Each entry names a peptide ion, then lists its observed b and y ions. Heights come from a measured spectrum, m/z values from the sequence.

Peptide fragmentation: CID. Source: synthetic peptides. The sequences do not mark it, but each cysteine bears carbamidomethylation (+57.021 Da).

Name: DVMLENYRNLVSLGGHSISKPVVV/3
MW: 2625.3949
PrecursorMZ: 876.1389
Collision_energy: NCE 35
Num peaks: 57
316.2231 2 y(3)
346.1431 6 b(3)
371.2471 1 y(7)++
413.2758 15 y(4)
414.7631 3 y(8)++
459.2272 5 b(4)
483.2926 8 y(9)++
511.8033 11 y(10)++
540.3140 5 y(11)++
541.3708 6 y(5)
568.2637 12 b(9)++
588.2698 7 b(5)
596.8561 10 y(12)++
624.8057 36 b(10)++
628.4028 12 y(6)
640.3721 9 y(13)++
674.3399 9 b(11)++
689.9062 5 y(14)++
702.3127 10 b(6)
717.8559 11 b(12)++
741.4869 18 y(7)
746.4483 7 y(15)++
774.3979 5 b(13)++
802.9087 18 b(14)++
803.4698 19 y(16)++
828.5189 33 y(8)
831.4194 31 b(15)++
865.3760 9 b(7)
899.9489 19 b(16)++
943.4649 29 b(17)++
963.0520 22 y(18)++
965.5778 7 y(9)
1000.0069 34 b(18)++
1020.0734 14 y(19)++
1021.4772 13 b(8)
1022.5993 9 y(10)
1043.5229 46 b(19)++
1079.6207 15 y(11)
1084.5947 11 y(20)++
1107.5704 100 b(20)++
1135.5200 17 b(9)
1141.1368 14 y(21)++
1156.0968 4 b(21)++
1192.7048 6 y(12)
1205.6310 34 b(22)++
1206.6570 18 y(22)++
1248.6041 19 b(10)
1255.1652 5 b(23)++
1256.1913 6 y(23)++
1279.7368 16 y(13)
1347.6726 21 b(11)
1378.8053 1 y(14)
1434.7046 9 b(12)
1547.7887 10 b(13)
1604.8101 3 b(14)
1605.9323 5 y(16)
1661.8315 9 b(15)

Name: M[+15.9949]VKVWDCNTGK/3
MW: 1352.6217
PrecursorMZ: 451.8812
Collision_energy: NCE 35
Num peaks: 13
290.1314 10 y(5)++
330.6805 20 b(5)++
347.6449 20 y(6)++
388.1940 30 b(6)++
419.2249 40 y(4)
440.6845 80 y(7)++
474.2745 20 b(4)
490.2187 10 y(8)++
554.2662 100 y(9)++
579.2555 60 y(5)
604.2654 50 b(10)++
660.3538 20 b(5)
694.2825 30 y(6)

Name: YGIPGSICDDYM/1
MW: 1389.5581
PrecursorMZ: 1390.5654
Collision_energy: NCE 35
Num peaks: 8
688.3665 2 b(7)
703.2062 1 y(5)
848.3971 1 b(8)
963.4241 2 b(9)
1057.3965 100 y(9)
1078.4509 5 b(10)
1170.4806 7 y(10)
1241.5143 11 b(11)

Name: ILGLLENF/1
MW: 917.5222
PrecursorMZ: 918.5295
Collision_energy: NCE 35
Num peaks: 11
280.1292 8 y(2)
284.1969 20 b(3)
397.2809 51 b(4)
409.1718 11 y(3)
510.3650 74 b(5)
522.2559 38 y(4)
635.3399 12 y(5)
639.4076 100 b(6)
692.3614 54 y(6)
753.4505 94 b(7)
805.4454 12 y(7)

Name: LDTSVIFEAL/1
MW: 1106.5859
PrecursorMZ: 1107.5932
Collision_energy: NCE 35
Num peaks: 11
330.1660 1 b(3)
479.2500 2 y(4)
516.2664 8 b(5)
592.3341 11 y(5)
629.3505 30 b(6)
691.4025 1 y(6)
776.4189 23 b(7)
879.4822 2 y(8)
905.4615 40 b(8)
976.4986 100 b(9)
994.5092 4 y(9)

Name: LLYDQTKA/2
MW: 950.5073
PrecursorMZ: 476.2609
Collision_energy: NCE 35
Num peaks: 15
218.1499 2 y(2)
227.1754 29 b(2)
319.1976 2 y(3)
363.1768 4 y(6)++
390.2387 4 b(3)
419.7189 1 y(7)++
431.7371 20 b(7)++
447.2562 4 y(4)
505.2657 3 b(4)
562.2831 10 y(5)
633.3243 2 b(5)
725.3464 100 y(6)
734.3719 7 b(6)
838.4305 4 y(7)
862.4669 2 b(7)

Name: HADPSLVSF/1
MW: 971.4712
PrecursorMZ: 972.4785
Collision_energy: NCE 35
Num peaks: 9
324.1302 10 b(3)
421.1830 1 b(4)
465.2708 1 y(4)
508.2150 3 b(5)
621.2991 24 b(6)
649.3555 52 y(6)
720.3675 100 b(7)
764.3825 9 y(7)
807.3995 28 b(8)

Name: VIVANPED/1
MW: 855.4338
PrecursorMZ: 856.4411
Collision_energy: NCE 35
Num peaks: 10
312.2282 11 b(3)
360.1401 45 y(3)
383.2653 6 b(4)
474.1831 21 y(4)
497.3082 100 b(5)
545.2202 18 y(5)
594.3610 12 b(6)
644.2886 26 y(6)
723.4036 55 b(7)
757.3727 11 y(7)